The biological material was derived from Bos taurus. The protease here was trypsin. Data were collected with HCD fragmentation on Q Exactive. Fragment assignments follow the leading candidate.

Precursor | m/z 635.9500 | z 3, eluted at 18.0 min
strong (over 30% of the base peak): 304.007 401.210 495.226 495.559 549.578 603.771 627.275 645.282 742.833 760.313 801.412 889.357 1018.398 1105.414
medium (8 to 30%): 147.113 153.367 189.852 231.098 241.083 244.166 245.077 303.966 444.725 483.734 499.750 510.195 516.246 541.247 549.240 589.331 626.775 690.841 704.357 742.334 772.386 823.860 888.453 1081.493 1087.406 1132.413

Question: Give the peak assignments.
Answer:
147.113 → y1+
589.331 → y6+
704.357 → y7+
801.412 → y8+
401.210 → y8++
888.453 → y9+
444.725 → y9++
516.246 → b4+
645.282 → b5+
760.313 → b6+
889.357 → b7+
1018.398 → b8+
627.275 → b5-H2O+
1087.406 → b9-H2O+
231.098 → internal TE
245.077 → internal ED

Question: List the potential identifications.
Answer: RTEEEDEESPDAQTAAK, probability 99%